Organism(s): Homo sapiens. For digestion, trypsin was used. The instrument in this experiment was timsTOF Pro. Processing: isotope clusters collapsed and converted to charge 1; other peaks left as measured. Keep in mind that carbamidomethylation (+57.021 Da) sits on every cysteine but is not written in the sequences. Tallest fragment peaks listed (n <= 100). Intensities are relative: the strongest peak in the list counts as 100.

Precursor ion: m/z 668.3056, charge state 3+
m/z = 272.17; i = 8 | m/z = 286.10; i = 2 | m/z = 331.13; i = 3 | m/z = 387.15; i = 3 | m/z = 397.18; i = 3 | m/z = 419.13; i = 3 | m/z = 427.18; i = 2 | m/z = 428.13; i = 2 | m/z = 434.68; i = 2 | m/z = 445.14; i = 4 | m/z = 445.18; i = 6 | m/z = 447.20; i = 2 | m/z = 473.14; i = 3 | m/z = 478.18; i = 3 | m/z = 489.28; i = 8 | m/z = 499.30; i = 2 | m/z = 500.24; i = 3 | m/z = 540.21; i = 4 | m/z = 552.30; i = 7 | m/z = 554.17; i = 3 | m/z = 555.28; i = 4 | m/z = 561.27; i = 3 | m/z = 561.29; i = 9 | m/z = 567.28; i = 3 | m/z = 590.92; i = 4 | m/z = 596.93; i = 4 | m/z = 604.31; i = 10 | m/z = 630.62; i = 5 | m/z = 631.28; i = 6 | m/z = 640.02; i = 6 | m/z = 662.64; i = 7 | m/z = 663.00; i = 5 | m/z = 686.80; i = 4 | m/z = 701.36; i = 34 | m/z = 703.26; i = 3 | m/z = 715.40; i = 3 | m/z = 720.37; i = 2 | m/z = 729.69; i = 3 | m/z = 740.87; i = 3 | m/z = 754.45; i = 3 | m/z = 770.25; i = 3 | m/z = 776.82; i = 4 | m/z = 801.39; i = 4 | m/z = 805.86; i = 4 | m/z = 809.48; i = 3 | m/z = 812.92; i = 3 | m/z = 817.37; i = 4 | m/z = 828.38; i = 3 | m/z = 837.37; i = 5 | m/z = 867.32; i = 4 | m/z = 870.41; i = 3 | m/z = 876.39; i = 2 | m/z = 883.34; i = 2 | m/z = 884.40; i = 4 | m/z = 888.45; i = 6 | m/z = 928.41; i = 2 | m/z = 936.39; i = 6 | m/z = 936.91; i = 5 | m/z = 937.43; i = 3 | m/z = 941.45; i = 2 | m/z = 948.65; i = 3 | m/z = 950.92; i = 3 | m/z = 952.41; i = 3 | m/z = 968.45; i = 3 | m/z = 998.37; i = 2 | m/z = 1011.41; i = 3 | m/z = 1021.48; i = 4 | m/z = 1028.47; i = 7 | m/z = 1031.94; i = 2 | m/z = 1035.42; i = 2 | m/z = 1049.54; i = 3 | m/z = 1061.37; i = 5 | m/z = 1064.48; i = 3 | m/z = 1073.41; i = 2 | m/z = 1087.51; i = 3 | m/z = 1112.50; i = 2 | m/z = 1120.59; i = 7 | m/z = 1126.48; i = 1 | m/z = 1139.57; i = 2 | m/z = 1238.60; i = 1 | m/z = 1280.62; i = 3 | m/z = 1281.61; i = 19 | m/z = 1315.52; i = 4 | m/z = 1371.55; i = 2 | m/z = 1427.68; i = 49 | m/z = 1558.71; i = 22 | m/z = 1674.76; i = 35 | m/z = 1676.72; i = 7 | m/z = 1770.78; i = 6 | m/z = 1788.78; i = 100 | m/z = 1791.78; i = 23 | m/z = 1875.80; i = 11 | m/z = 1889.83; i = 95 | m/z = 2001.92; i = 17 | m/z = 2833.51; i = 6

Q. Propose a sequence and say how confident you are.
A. ITDN[+0.9840]MFCAGYKPDEGKR, highly likely

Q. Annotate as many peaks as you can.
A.
  1788.78 y15
  1889.83 y16
  1427.68 y12
  701.36 y6
  1558.71 y13
  604.31 y5
  489.28 y4
  662.64 precursor-NH3³⁺
  1120.59 y10
  1770.78 y15-H2O
  936.91 y16-NH3²⁺
  837.37 y14²⁺
  630.62 y16³⁺
  596.93 y15³⁺
  1280.62 y11
  828.38 y14-H2O²⁺
  1049.54 y9
  883.34 b7
  427.18 b4-H2O